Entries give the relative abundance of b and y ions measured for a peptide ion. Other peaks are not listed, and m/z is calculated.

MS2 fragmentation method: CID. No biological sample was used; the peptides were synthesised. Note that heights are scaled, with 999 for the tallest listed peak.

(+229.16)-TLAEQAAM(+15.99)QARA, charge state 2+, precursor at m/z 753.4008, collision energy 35
246.156=22 <y2>
317.193=55 <y3>
331.218=89 <b1>
444.302=22 <b2>
445.252=122 <y4>
515.339=366 <b3>
531.753=67 <y10++>
588.296=22 <y11++>
592.287=133 <y5>
644.382=999 <b4>
663.324=244 <y6>
708.877=932 <b11++>
734.361=133 <y7>
772.440=422 <b5>
843.477=389 <b6>
862.420=477 <y8>
914.514=544 <b7>
991.463=311 <y9>
1061.550=166 <b8>
1062.500=67 <y10>
1175.584=122 <y11>
1189.608=78 <b9>
1260.646=78 <b10>

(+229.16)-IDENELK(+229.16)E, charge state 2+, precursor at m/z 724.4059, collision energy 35
343.254=190 <b1>
458.281=500 <b2>
505.318=160 <y2>
553.282=10 <y7++>
587.324=190 <b3>
618.402=230 <y3>
650.879=999 <b7++>
701.367=190 <b4>
747.445=60 <y4>
830.409=240 <b5>
861.488=180 <y5>
943.493=130 <b6>
990.531=370 <y6>
1105.557=320 <y7>

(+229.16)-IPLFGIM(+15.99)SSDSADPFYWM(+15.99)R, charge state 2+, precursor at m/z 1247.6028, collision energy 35
553.391=33 <b3>
700.460=67 <b4>
757.481=33 <b5>
870.565=100 <b6>
915.418=999 <y6>
1030.445=33 <y7>
1076.479=133 <y18++>
1188.514=266 <y9>
1306.691=200 <b10>
1464.761=33 <b12>
1477.605=33 <y12>
1579.787=799 <b13>
1794.746=33 <y15>

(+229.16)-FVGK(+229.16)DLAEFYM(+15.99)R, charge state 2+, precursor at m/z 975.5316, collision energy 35
377.239=80 <b1>
473.229=10 <y7++>
476.307=100 <b2>
533.328=20 <b3>
559.852=10 <b6++>
595.371=20 <b7++>
632.286=140 <y4>
659.892=60 <b8++>
733.426=70 <b9++>
737.882=70 <y10++>
761.329=50 <y5>
787.416=70 <y11++>
814.958=80 <b10++>
832.366=40 <y6>
888.476=90 <b11++>
890.586=160 <b4>
945.450=869 <y7>
1005.613=999 <b5>
1060.477=40 <y8>
1118.697=80 <b6>
1189.734=80 <b7>
1318.777=340 <b8>
1465.846=50 <b9>
1474.756=60 <y10>
1573.825=50 <y11>
1628.909=30 <b10>
1775.944=40 <b11>

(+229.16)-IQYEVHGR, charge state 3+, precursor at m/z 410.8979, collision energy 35
175.119=115 <y1>
185.103=287 <y3++>
232.140=333 <y2>
234.638=321 <y4++>
299.159=23 <y5++>
343.254=149 <b1>
369.199=999 <y3>
380.690=80 <y6++>
444.720=34 <y7++>
468.268=781 <y4>
471.313=746 <b2>
500.277=126 <b6++>
528.787=57 <b7++>
597.310=184 <y5>
634.376=413 <b3>
760.374=57 <y6>
763.419=459 <b4>
862.487=149 <b5>

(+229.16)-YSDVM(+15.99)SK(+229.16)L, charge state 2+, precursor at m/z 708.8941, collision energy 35
393.234=49 <b1>
480.266=49 <b2>
489.360=33 <y2>
595.292=999 <b3>
694.361=115 <b4>
723.427=49 <y4>
822.496=426 <y5>
841.396=49 <b5>
928.428=16 <b6>
937.523=49 <y6>
1024.555=131 <y7>